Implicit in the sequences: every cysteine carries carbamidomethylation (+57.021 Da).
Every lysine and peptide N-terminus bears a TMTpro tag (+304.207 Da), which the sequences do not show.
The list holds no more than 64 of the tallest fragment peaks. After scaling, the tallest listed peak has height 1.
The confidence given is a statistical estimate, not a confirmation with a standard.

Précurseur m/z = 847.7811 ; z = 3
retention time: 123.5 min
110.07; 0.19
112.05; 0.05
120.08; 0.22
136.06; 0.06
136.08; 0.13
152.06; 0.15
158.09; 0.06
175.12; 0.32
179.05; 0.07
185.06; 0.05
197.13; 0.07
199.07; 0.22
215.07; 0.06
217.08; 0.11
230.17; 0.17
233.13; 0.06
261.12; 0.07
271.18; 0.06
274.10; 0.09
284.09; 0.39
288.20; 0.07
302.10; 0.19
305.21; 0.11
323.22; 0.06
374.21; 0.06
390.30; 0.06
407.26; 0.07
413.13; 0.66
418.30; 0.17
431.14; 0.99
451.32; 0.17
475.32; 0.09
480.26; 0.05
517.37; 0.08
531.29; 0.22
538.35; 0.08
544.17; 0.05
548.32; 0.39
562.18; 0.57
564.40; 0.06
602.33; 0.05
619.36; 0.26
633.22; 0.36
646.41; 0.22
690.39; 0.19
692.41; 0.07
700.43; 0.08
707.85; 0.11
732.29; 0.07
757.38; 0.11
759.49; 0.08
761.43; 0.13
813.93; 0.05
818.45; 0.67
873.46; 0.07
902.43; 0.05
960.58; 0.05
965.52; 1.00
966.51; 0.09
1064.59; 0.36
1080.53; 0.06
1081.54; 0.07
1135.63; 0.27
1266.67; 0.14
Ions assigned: 451.32: y1 +K, 538.35: y2 +S, 475.32: b2 +GL, 700.43: b4 +PQ, 960.58: b6 +LF, 120.08: immonium F, 305.21: intact tag
Call: GLPQLFCSSSCLTTFSK [high]
PTMs: only the fixed ones
Elemental formula: C100[13C]14H183N23[15N]4O33S2
Error: -1.9 ppm
Share of listed intensity explained: 7%
Bond coverage: 5 of 16
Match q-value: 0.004
Source protein: Zinc finger MYM-type protein 3 (ZMYM3, Q14202)
Residues: 329-345
Order taken from the database: G1-L2, P3-Q4, L5-F6, C7-F15

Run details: The material is from Homo sapiens. Proteins were proteolysed with trypsin. Acquisition: HCD on Orbitrap Exploris 480.